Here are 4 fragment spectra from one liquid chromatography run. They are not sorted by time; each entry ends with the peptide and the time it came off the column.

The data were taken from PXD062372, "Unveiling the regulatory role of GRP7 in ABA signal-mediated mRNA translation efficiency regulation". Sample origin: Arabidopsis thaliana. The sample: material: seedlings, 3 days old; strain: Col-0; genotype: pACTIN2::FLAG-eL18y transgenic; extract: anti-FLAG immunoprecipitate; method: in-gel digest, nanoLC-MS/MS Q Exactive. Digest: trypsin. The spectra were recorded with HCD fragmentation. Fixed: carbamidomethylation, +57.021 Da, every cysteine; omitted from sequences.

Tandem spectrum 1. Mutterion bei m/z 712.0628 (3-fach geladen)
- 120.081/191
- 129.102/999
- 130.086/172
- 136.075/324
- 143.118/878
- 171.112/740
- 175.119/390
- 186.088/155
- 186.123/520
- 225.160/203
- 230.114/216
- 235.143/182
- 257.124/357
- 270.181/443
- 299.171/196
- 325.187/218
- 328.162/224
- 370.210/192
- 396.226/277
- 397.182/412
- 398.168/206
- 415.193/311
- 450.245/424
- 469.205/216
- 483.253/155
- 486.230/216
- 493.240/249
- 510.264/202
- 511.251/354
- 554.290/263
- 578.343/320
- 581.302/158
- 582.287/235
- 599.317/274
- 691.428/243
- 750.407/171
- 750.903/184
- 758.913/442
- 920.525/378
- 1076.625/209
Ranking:
#1 GIVYGKPTNQGVTQLKFQR 99%
Fragment ions: 143.118 a2, 171.112 b2, 186.123 internal-GK, 270.181 b3, 758.913 y13++, 450.245 y3, 175.119 y1, 920.525 y7, 136.075 immonium Y, 578.343 y4, 599.317 b12-NH3++, 691.428 y5, 230.114 internal-TQ, 1076.625 y9, 120.081 immonium F, 750.903 y13-NH3++ iso1, 750.407 y13-NH3++, 186.088 internal-QG
Retention time: 31.1 min

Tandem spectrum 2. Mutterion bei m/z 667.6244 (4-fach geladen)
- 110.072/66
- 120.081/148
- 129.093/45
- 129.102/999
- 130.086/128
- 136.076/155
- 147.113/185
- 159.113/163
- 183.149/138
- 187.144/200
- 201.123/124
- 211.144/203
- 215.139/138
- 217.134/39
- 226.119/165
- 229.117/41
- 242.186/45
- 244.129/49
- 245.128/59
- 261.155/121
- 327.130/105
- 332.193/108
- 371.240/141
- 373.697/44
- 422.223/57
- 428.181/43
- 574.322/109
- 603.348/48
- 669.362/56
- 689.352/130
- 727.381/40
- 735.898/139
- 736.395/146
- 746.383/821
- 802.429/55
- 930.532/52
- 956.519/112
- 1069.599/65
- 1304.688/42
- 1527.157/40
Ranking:
#1 TIRYPDPLIKPNDTIKLDLEANK 99%
Fragment ions: 129.102 y1-H2O, 746.383 b6, 211.144 internal-PL, 187.144 a2, 147.113 y1, 136.076 immonium Y, 736.395 y13++ iso1, 371.240 b3, 735.898 y13++, 215.139 b2, 183.149 internal-PL-CO, 689.352 y6, 130.086 y1-NH3, 201.123 internal-LD-CO, 261.155 y2, 956.519 b8, 574.322 y5, 332.193 y3, 327.130 internal-PND, 1069.599 b9, 422.223 b7++, 802.429 y7, 930.532 y8, 244.129 y2-NH3, 242.186 internal-IK, 373.697 b6++, 428.181 internal-PNDT, 229.117 internal-LD, 727.381 y13-NH3++
Retention time: 49.7 min

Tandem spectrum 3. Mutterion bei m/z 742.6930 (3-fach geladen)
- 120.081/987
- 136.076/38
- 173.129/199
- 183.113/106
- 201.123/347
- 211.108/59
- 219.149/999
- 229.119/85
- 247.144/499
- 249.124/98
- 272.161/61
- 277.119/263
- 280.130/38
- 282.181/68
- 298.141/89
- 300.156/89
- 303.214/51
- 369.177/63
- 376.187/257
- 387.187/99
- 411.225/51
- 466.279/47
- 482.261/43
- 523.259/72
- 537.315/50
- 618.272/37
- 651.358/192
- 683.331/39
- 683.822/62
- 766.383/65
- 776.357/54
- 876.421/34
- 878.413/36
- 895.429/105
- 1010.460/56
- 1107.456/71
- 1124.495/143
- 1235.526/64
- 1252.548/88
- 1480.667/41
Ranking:
#1 VFEVSLADLQNDEDNAYRK 99%
Fragment ions: 219.149 a2, 120.081 immonium F, 247.144 b2, 201.123 internal-SL, 277.119 internal-FE, 376.187 b3, 173.129 internal-SL-CO, 651.358 y5, 1124.495 y9, 183.113 internal-SL-H2O, 895.429 y7, 387.187 internal-SLAD, 249.124 internal-FE-CO, 300.156 internal-LAD, 1252.548 y10, 229.119 internal-EV, 766.383 y6, 1235.526 y10-NH3, 272.161 internal-SLA, 211.108 internal-EV-H2O, 1010.460 y8, 776.357 y13++, 303.214 y2, 537.315 y4, 466.279 y3, 1480.667 y12, 683.331 y11++, 136.076 immonium Y, 618.272 y10-NH3++, 876.421 y15++
Retention time: 50.6 min

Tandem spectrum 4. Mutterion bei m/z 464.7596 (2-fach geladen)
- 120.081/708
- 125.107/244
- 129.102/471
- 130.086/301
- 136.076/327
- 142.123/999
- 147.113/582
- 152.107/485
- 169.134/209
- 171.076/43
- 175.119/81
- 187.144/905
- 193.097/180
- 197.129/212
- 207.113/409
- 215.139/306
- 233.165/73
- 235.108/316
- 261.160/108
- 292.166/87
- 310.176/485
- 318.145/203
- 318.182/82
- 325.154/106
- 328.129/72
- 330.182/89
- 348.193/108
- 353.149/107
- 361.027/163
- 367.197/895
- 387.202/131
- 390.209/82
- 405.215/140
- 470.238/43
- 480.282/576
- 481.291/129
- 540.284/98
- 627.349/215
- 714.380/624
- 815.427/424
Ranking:
#1 LTSFLGYK 99%
Fragment ions: 187.144 a2, 367.197 y3, 120.081 immonium F, 714.380 y6, 147.113 y1, 480.282 y4, 310.176 y2, 129.102 y1-H2O, 815.427 y7, 207.113 internal-SF-CO, 136.076 immonium Y, 235.108 internal-SF, 215.139 b2, 130.086 y1-NH3, 627.349 y5, 197.129 b2-H2O, 405.215 internal-SFLG, 261.160 internal-FL, 348.193 internal-SFL, 330.182 internal-SFL-H2O, 292.166 y2-H2O, 318.182 internal-FLG, 233.165 internal-FL-CO
Retention time: 37.9 min